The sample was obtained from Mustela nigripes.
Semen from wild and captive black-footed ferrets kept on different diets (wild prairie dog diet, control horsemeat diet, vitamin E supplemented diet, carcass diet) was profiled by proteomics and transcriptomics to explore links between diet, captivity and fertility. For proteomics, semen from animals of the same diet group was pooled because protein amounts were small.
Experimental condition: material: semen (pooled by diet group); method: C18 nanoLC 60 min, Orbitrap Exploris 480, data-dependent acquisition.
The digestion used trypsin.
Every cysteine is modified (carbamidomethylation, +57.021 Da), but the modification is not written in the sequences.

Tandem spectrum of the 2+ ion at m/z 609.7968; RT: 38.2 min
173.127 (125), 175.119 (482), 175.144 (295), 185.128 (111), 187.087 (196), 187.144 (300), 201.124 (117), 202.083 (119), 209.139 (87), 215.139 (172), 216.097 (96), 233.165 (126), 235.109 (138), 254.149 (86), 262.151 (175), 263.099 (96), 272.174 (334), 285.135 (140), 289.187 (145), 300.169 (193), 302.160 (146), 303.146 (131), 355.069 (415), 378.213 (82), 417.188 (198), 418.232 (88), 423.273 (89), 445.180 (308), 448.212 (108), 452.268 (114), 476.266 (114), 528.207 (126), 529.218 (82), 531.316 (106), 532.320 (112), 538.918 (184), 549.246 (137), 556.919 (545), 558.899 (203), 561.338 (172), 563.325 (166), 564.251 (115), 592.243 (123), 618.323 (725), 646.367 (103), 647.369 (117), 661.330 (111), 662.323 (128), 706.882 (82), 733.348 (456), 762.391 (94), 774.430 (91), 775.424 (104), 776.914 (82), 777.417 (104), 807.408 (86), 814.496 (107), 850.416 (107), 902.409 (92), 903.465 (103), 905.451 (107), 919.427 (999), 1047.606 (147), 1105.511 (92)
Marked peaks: {"y(8)": 919.427, "y(6)": 618.323, "y(1)": 175.119, "y(7)": 733.348, "a(2)": 272.174, "b(2)": 300.169, "y(4)": 448.212, "y(9)": 1105.511, "y(8)-NH3": 902.409}
Best candidate: LWWDGIASDR
Reliability: 99%
Mods: none
Calculated mass: 1217.5829 Da
Precursor mass error: -3.2 ppm
Explained intensity: 30%
Backbone bonds with an ion: 6 of 9